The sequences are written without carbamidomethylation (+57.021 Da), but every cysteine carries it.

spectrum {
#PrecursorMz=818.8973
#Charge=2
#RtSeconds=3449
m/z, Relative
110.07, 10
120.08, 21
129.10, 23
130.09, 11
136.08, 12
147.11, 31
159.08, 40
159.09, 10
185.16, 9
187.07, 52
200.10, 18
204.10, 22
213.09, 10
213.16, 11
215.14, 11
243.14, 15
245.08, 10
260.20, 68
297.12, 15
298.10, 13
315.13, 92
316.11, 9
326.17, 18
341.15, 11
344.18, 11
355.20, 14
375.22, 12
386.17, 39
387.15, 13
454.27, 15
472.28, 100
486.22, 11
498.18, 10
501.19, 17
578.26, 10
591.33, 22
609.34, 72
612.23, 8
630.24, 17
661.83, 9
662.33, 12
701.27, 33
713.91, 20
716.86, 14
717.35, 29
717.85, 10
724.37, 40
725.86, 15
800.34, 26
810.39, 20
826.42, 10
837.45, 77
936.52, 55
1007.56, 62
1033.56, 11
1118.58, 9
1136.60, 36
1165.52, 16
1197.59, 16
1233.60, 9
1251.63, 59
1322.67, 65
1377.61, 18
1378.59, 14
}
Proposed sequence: DAQADEAVLDHPDLK
Probability correct: 99%
Molecular formula: C69H109N19O27; Calculated mass: 1635.7740 Da; Mass error: +3.7 ppm; Protein match: COMM domain-containing protein 3 (COMMD3, Q9UBI1); Residues: 38-52; Organism: Homo sapiens
Identified fragments:
- 110.07: imm H
- 129.10: y1-H2O+
- 130.09: y1-NH3+
- 147.11: y1+
- 159.08: a2+
- 185.16: internal VL-CO
- 187.07: b2+
- 200.10: internal AQ
- 213.09: internal PD
- 213.16: internal VL
- 245.08: internal DE
- 260.20: y2+
- 297.12: b3-H2O+
- 298.10: b3-NH3+
- 315.13: b3+
- 316.11: internal ADE
- 326.17: internal PDL
- 375.22: y3+
- 386.17: b4+
- 387.15: internal ADEA
- 454.27: y4-H2O+
- 472.28: y4+
- 501.19: b5+
- 591.33: y5-H2O+
- 609.34: y5+
- 612.23: b6-H2O+
- 630.24: b6+
- 661.83: y12++
- 662.33: y12++ 13C
- 701.27: b7+
- 716.86: y13-H2O++
- 717.35: y13-NH3++
- 724.37: y6+
- 725.86: y13++
- 800.34: b8+
- 810.39: p-NH3++
- 837.45: y7+
- 936.52: y8+
- 1007.56: y9+
- 1118.58: y10-H2O+
- 1136.60: y10+
- 1165.52: b11+
- 1251.63: y11+
- 1322.67: y12+
- 1377.61: b13+

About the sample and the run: The specimen is from Homo sapiens. Peptides were fragmented with HCD.